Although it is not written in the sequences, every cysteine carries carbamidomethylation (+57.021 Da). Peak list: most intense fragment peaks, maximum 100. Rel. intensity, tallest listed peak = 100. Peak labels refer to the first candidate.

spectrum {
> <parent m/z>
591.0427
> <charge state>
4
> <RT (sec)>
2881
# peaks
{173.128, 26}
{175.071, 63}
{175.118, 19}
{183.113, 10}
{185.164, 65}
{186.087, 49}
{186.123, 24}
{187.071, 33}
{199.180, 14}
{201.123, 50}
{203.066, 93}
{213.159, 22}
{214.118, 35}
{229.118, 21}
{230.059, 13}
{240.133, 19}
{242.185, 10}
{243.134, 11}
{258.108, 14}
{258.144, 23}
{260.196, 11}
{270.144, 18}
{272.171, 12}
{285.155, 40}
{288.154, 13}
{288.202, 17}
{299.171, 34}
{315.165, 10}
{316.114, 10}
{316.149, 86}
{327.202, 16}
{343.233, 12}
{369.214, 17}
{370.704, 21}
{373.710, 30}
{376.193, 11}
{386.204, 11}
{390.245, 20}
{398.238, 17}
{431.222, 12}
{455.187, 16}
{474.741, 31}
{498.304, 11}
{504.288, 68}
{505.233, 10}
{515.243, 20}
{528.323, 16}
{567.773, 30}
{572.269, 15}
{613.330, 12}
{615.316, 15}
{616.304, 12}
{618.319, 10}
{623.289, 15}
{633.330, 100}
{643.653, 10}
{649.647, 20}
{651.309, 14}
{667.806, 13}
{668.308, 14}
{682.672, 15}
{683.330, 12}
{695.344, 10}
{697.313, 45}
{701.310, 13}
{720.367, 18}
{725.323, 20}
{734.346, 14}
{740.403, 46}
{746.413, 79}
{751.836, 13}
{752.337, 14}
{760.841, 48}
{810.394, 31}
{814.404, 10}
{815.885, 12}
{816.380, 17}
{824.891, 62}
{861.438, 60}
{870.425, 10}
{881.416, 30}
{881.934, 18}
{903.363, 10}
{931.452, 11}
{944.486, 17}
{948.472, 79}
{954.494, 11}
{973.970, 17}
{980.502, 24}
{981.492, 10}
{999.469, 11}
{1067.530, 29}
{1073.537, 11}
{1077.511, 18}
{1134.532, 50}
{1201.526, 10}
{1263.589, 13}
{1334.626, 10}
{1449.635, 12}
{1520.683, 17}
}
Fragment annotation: 390.245 -> y3, 504.288 -> y4, 633.330 -> y5, 746.413 -> y6, 373.710 -> y6++, 861.438 -> y7, 431.222 -> y7++, 948.472 -> y8, 474.741 -> y8++, 1077.511 -> y9, 1134.532 -> y10, 567.773 -> y10++, 1263.589 -> y11, 1334.626 -> y12, 667.806 -> y12++, 1449.635 -> y13, 725.323 -> y13++, 1520.683 -> y14, 760.841 -> y14++, 824.891 -> y15++, 973.970 -> y18++, 649.647 -> y18+++, 682.672 -> y19+++, 720.367 -> y20+++, 203.066 -> b2, 316.149 -> b3, 615.316 -> y5-H2O, 616.304 -> y5-NH3, 931.452 -> y8-NH3, 623.289 -> y11-H2O++, 751.836 -> y14-H2O++, 752.337 -> y14-NH3++, 815.885 -> y15-H2O++, 816.380 -> y15-NH3++, 175.071 -> a2, 288.154 -> a3, 185.164 -> internal LV-CO, 186.087 -> internal NA, 186.123 -> internal VN-CO, 187.071 -> internal AD, 201.123 -> internal DL-CO, 213.159 -> internal LV, 214.118 -> internal VN, 229.118 -> internal DL, 242.185 -> internal IK, 243.134 -> internal LE, 258.108 -> internal ADA, 285.155 -> internal VNA, 299.171 -> internal NAI, 315.165 -> internal KAD, 316.114 -> internal DAE, 327.202 -> internal LVN, 386.204 -> internal KADA, 398.238 -> internal LVNA, 668.308 -> y12++ isotope
Assignment: SDLVNAIKADAEGESDLENSRK
Match confidence: 99%
Mods: none
Elemental formula: C96H161N29O40
Calculated mass: 2360.1456 Da
Precursor mass error: -1.6 ppm
Cleavages seen: 16 of 21
Source protein: Talin-1 (TLN1, Q9Y490)
Residues: 834-855
Precursor neutral mass: 2360.142 Da
Order taken from the database: S1-D2, N5-I7, S20-K22
Probable second peptide in the scan: CNEFFEGFPDKQPR, 3+, precursor 590.93. Ions: 175.118 -> y1, 272.171 -> y2, 528.323 -> y4, 740.403 -> y6, 944.486 -> y8, 1073.537 -> y9

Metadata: Sample from Homo sapiens. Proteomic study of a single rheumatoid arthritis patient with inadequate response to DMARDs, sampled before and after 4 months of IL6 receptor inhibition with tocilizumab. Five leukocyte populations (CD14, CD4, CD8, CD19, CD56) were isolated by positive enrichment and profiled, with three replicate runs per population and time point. The peptide ions were fragmented by HCD.